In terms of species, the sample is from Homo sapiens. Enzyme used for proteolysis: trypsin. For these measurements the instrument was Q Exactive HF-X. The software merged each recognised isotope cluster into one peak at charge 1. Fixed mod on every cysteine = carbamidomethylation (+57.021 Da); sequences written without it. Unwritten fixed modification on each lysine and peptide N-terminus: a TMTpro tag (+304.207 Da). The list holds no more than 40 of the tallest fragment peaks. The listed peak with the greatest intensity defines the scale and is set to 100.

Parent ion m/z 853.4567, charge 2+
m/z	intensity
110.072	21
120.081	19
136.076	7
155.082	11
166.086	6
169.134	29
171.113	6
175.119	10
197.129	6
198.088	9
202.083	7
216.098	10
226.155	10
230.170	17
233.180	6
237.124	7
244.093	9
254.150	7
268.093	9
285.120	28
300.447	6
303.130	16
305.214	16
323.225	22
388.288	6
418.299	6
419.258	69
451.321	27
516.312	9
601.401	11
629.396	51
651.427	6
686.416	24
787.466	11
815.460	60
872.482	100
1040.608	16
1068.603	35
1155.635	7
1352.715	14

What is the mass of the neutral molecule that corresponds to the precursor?
1704.899 Da, found by subtracting 1.00728 from the m/z and multiplying the difference by 2.

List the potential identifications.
{"NPLGEGPVSNTVAF": 0.99}

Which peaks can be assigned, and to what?
120.08 imm(F) | 155.08 int(GP) | 166.09 y1 | 169.13 int(PV-28) | 171.11 int(LG) | 197.13 int(PV) | 198.09 int(NT-18) | 202.08 int(SN) | 216.10 int(NT) | 237.12 y2 | 244.09 int(GEG) | 254.15 int(GPV) | 285.12 int(SNT-18) | 303.13 int(SNT) | 305.21 intact tag | 419.26 b1 | 516.31 b2 | 601.40 a3 | 629.40 b3 | 686.42 b4 | 787.47 a5 | 815.46 b5 | 872.48 b6 | 1040.61 a8 | 1068.60 b8 | 1155.64 b9 | 1352.72 b11-18

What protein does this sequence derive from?
Target of Nesh-SH3 (ABI3BP, Q7Z7G0), residues 908 to 921.

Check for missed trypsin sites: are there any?
Zero.

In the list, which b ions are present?
b1, b2, b3, b4, b5, b6, b8 and b9.

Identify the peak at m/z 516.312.
The ion observed at m/z 516.312 is b2. It represents the first 2 residues (NP), charge 1+.